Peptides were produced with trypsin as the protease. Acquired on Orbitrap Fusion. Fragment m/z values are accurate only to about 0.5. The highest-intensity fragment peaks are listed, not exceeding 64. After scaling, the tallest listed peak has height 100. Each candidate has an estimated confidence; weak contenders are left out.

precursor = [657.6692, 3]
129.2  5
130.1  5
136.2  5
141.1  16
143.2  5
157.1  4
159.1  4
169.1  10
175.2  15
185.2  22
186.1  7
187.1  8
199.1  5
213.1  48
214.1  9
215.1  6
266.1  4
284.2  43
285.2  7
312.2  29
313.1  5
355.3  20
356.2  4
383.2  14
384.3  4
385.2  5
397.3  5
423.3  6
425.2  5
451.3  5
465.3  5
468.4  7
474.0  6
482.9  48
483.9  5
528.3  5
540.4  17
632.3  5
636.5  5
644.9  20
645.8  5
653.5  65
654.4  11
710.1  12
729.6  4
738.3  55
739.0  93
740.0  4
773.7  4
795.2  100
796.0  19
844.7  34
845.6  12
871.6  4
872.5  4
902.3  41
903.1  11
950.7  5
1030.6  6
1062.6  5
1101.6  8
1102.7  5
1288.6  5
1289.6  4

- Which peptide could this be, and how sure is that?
  APDVLGLPEDQQRETFR [almost certain]

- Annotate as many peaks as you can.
  y1: 175.2
y3: 423.3
y7 2+: 482.9
y8 2+: 540.4
y10 2+: 653.5
y11 2+: 710.1
y12 2+: 738.3
y13 2+: 795.2
y14 2+: 844.7
y15 2+: 902.3
y16 2+: 950.7
b2: 169.1
b3: 284.2
b4: 383.2
b12 2+: 632.3
y1-H2O: 157.1
y8-NH3: 1062.6
y10-NH3: 1288.6
b3-H2O: 266.1
a2: 141.1
b4 13C: 384.3
y10-NH3 13C: 1289.6

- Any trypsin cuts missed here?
  1 left uncut: after R13.

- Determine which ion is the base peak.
  m/z 795.2 is assigned as y13 2+, that is, the last 13 residues (LGLPEDQQRETFR), charge 2+.

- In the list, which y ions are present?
  y1, y3, y7, y8, y10, y11, y12, y13, y14, y15 and y16.